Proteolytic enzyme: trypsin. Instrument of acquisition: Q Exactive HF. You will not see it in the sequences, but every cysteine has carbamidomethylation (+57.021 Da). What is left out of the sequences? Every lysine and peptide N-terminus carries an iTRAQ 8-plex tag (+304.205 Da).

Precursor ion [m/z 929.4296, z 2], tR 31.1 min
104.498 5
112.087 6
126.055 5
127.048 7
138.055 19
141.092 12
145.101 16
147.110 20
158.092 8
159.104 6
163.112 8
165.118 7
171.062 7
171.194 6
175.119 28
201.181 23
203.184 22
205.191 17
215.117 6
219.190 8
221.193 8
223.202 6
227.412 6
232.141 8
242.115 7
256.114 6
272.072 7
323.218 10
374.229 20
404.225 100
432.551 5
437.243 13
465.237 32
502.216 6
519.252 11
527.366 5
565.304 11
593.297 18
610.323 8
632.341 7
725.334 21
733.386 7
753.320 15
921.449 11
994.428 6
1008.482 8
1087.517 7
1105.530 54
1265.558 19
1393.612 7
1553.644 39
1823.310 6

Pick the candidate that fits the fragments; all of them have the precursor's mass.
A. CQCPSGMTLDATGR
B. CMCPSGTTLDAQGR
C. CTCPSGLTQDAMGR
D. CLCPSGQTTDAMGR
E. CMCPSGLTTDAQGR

A, i.e. CQCPSGMTLDATGR.

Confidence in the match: 99%
Ions assigned:
mz,ion
404.23,y4+
1105.53,y11+
465.24,b1+
175.12,y1+
725.33,a3+
1265.56,y12+
593.30,b2+
753.32,b3+
437.24,a1+
921.45,y9+
565.30,a2+
519.25,y5+
1008.48,y10+
158.09,y1-NH3+
232.14,y2+
242.12,internal PSG
632.34,y6+
733.39,y7+
1087.52,y11-H2O+
1393.61,y13+
994.43,b6+
112.09,R-NH3 immonium
502.22,y5-NH3+
215.12,y2-NH3+